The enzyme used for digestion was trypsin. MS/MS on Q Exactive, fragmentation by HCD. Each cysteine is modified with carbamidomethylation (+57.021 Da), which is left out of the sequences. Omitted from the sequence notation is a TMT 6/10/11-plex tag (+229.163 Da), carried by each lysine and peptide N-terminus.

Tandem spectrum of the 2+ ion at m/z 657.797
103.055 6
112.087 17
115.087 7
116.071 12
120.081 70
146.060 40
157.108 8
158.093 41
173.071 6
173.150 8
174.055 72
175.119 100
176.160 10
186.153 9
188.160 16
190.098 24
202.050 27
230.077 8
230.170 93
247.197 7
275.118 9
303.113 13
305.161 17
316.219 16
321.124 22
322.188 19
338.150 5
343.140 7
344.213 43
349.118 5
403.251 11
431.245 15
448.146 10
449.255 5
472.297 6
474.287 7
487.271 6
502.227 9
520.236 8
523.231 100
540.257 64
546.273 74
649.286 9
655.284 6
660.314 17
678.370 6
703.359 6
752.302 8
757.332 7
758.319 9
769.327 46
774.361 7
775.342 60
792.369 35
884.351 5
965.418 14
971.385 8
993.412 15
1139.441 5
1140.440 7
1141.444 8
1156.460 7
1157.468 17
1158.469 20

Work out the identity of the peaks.
112.087 = immonium R-NH3, 120.081 = immonium F, 157.108 = y1-H2O, 158.093 = y1-NH3, 175.119 = y1, 230.077 = DN internal, 230.170 = whole tag, 305.161 = y2-NH3, 316.219 = a1, 322.188 = y2, 344.213 = b1, 403.251 = a2, 431.245 = b2, 448.146 = NDW(diox) internal, 523.231 = y3-NH3, 540.257 = y3, 546.273 = b3, 649.286 = p-NH3²⁺, 655.284 = y4, 660.314 = b4, 752.302 = y5-NH3, 757.332 = b5-H2O, 758.319 = b5-NH3, 769.327 = y5, 775.342 = b5, 884.351 = y6, 965.418 = a6, 971.385 = y7, 993.412 = b6

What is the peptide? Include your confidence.
#1 NSDNDW(diox)FR (confidence 90%)

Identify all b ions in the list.
b1, b2, b3, b4, b5 and b6.

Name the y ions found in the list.
y1, y2, y3, y4, y5, y6 and y7.